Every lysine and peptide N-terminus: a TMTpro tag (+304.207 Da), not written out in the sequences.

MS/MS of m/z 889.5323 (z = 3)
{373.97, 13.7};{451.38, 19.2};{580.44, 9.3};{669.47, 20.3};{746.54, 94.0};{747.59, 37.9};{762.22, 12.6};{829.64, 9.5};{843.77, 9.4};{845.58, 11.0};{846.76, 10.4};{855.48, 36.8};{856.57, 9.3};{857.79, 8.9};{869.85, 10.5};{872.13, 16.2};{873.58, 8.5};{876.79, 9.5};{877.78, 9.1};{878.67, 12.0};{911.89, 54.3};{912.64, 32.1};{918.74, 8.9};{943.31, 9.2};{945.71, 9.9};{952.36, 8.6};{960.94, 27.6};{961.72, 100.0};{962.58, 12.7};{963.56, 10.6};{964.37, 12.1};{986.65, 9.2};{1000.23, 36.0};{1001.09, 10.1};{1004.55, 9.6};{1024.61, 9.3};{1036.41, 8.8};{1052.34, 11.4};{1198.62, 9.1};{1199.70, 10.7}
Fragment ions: y4 746.54; b12^2+ 911.89; y4 isotope 747.59; b11^2+ or b4-H2O 855.48; y1 451.38; y4^2+ 373.97; b10^2+ 762.22; y5 845.58; b5 986.65; b7 1198.62; b13-H2O^2+ 952.36; b4 873.58
Best candidate: YYELLLVNPIWLVPPTK
Probability: 90%
Molecular formula: C119[13C]14H206N22[15N]4O30
Share of listed intensity explained: 41%
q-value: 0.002
Protein: Chloride channel CLIC-like protein 1 (CLCC1, Q96S66)
Residues: 282-298
Neutral mass: 2665.575 Da
Order not shown by the fragments: Y1-L4, L6-V7, N8-I10, W11-L12, P14-T16

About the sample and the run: The sample was obtained from Homo sapiens. HEK293T cells were subjected to Torin1 treatment or withdrawal of single amino acids, and newly synthesized proteins were labelled with azidohomoalanine, enriched on streptavidin and quantified by TMTpro 16plex. Sample conditions: strain: HEK293T; material: cultured cells; extract: AHA-labelled newly synthesized proteins, streptavidin enrichment. The proteins had been digested by trypsin. These are CID spectra acquired on Orbitrap Fusion Lumos. Fragments were measured at unit resolution, so match them within 0.5 m/z.